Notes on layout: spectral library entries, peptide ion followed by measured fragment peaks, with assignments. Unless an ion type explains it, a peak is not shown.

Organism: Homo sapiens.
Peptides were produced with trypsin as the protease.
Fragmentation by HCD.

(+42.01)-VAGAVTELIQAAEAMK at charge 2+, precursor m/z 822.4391
129.10	6	y1-H2O
130.09	6	y1-NH3
147.11	14	y1
200.10	4	internal QA
201.09	4	internal AE
201.12	4	internal VT
228.13	4	internal GAV
231.10	8	internal TE
242.15	6	a3
271.14	4	internal QAA
272.12	9	internal AAE
278.15	14	y2
313.19	27	a4
323.17	100	b4-H2O
341.18	73	b4
343.16	6	internal AAEA
344.18	13	internal TEL
349.19	18	y3
355.23	5	internal LIQ
400.18	7	internal QAAE
412.25	7	a5
422.24	35	b5-H2O
440.25	10	b5
457.27	4	internal TELI
460.22	4	y4-H2O
478.23	17	y4
523.29	21	b6-H2O
541.30	9	b6
549.27	19	y5
620.31	23	y6
652.33	19	b7-H2O
670.34	12	b7
730.35	5	y7-H2O
731.34	11	y7-NH3
748.36	24	y7
783.42	11	b8
861.45	24	y8
1095.60	4	b11
Chance of being right: 99%

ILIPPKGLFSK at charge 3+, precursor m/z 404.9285
120.08	43	Imm-F
129.10	84	y1-H2O
130.09	23	y1-NH3
147.11	34	y1
199.18	100	a2
216.13	11	y2-H2O
227.18	47	b2
234.14	17	y2
323.21	11	internal PPK
380.23	5	y7-NH3^2
381.21	9	y3
388.74	29	y7^2
428.26	10	y8-H2O^2
437.26	71	y8^2
493.31	4	internal PPKGL
543.33	10	internal PKGLF
551.32	28	y5
630.36	5	internal PKGLFS
640.38	5	internal PPKGLF
679.41	14	y6
776.46	77	y7
873.52	30	y8
Chance of being right: 99%

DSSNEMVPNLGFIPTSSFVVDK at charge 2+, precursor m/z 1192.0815
203.07	13	b2
262.14	20	y2
318.18	9	internal LGF
325.19	35	internal PNL
331.12	38	internal SNE
361.21	22	y3
375.13	25	internal NEM
382.21	20	internal PNLG
386.13	18	b4-H2O
404.14	9	b4
418.16	17	internal SSNE
421.21	12	internal SSFV
460.27	21	y4
462.16	12	internal SNEM
515.17	24	b5-H2O
516.15	20	b5-NH3
520.24	24	internal PTSSF
529.28	63	internal PNLGF
533.18	100	b5
607.34	10	y5
619.31	54	internal PTSSFV
642.36	40	internal PNLGFI
646.21	21	b6-H2O
647.19	17	b6-NH3
664.22	33	b6
694.37	14	y6
746.26	18	b7-NH3
763.29	17	b7
781.41	17	y7
Chance of being right: 99%